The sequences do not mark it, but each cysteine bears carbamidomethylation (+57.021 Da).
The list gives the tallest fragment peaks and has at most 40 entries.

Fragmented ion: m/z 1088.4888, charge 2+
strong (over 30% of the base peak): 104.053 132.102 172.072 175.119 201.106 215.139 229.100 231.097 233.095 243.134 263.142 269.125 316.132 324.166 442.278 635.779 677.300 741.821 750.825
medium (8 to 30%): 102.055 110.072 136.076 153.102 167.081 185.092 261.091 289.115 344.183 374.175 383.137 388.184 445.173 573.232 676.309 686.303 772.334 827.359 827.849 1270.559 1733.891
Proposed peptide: GNPMSEQGVHEFQTEIEML (confidence 0.60)
Observed mass: 2174.963 Da
Explained peaks: y1+ = 132.102, y2+ = 263.142, b2+ = 172.072, b3+ = 269.125, y3-H2O+ = 374.175, b4-NH3+ = 383.137, b15-H2O++ = 827.359, b15-NH3++ = 827.849, PMS internal = 316.132, TEI internal = 344.183, PMSE internal = 445.173, PMSEQ internal = 573.232, imm. E = 102.055, imm. M = 104.053, imm. H = 110.072

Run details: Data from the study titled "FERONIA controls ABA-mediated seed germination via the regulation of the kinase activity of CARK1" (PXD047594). The sample was obtained from Arabidopsis thaliana. Sample details: material: immunoprecipitated protein; extract: immunoprecipitation, tryptic digest. The digest was prepared with trypsin. Acquisition details: instrument Q Exactive HF, fragmentation HCD.